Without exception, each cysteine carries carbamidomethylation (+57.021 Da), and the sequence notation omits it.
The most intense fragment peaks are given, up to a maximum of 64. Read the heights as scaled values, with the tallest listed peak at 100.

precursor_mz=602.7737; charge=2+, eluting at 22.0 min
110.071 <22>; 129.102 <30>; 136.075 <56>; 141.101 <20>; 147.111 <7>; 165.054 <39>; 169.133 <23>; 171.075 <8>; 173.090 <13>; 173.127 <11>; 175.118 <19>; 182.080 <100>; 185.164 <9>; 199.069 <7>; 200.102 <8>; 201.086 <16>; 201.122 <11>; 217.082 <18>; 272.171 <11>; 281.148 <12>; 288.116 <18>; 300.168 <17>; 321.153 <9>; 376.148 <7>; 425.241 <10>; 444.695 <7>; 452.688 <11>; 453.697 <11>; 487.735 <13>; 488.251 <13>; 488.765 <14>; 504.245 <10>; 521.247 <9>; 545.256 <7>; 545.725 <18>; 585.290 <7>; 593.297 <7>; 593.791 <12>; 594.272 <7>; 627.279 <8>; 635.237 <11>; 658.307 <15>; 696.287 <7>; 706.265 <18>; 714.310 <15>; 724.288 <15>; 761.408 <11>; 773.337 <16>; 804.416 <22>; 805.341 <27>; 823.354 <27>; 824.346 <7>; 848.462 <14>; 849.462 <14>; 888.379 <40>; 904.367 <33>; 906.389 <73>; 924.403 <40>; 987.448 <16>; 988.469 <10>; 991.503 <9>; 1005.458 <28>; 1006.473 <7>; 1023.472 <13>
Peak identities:
m/z 182.080: y1 +Y
m/z 281.148: y2 +V
m/z 988.469: y9
m/z 217.082: b2 +ES
m/z 724.288: b7
m/z 823.354: b8 +V
m/z 924.403: b9 +T
m/z 1023.472: b10 +V
m/z 199.069: b2-H2O
m/z 635.237: b6-H2O
m/z 805.341: b8-H2O
m/z 906.389: b9-H2O
m/z 453.697: b9-H2O 2+
m/z 1005.458: b10-H2O
m/z 173.127: VT-CO internal
m/z 201.122: VT internal
m/z 110.071: imm H
m/z 136.075: imm Y
Proposed peptide: ESDSPHAVTVY - firm
Modifications: none; Elemental formula: C52H77N13O20; Intensity explained: 43%; Backbone bonds with an ion: 5 of 10; From protein: Endoplasmic reticulum lectin 1 (ERLEC1, Q96DZ1); Residues: 438-448; Stretches of unproven order: E1-S2, D3-A7

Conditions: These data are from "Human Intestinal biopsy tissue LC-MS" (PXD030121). The sample was obtained from Homo sapiens. Sample conditions: material: colon biopsy tissue; clinical group: severe ulcerative colitis; treatment: none (no infliximab history). The digesting enzyme was trypsin. Which instrument and fragmentation? Orbitrap Exploris 480 and HCD.